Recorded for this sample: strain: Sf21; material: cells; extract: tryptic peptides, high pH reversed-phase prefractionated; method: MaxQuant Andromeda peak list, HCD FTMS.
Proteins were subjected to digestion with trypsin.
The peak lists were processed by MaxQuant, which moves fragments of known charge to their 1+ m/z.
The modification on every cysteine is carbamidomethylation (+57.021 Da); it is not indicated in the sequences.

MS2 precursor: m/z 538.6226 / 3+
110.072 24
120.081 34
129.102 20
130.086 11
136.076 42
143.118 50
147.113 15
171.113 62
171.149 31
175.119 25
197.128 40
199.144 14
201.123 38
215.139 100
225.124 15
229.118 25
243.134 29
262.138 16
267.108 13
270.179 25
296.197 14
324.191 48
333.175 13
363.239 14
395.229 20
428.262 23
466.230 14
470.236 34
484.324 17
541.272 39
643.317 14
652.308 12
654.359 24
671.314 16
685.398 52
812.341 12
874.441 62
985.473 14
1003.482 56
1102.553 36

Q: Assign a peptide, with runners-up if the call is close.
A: {"ELVAVVEGYLAHEGK": 0.99}

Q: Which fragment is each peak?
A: a2 = 215.14, internal VA = 171.11, y8 = 874.44, y9 = 1003.48, internal VA-CO = 143.12, b3-H2O = 324.19, imm. Y = 136.08, y5 = 541.27, internal VE-CO = 201.12, y10 = 1102.55, y4 = 470.24, internal VV-CO = 171.15, b2 = 243.13, internal VE = 229.12, internal VAV = 270.18, imm. H = 110.07, y6 = 654.36, b4-H2O = 395.23, y1-H2O = 129.10, y5-H2O^2 = 262.14, y1 = 147.11, b2-H2O = 225.12, y9-H2O = 985.47, internal VV = 199.14, y3 = 333.18, internal HE = 267.11, y1-NH3 = 130.09

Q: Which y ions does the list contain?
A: y1, y3, y4, y5, y6, y8, y9 and y10.

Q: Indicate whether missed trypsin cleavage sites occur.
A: Zero missed sites.

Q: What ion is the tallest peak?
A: m/z: 215.139 | Ion: a2 | Description: the first 2 residues (EL), charge 1+, minus CO

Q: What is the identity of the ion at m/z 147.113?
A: The identity of the m/z 147.113 peak is y1: the last residue (K), charge 1+.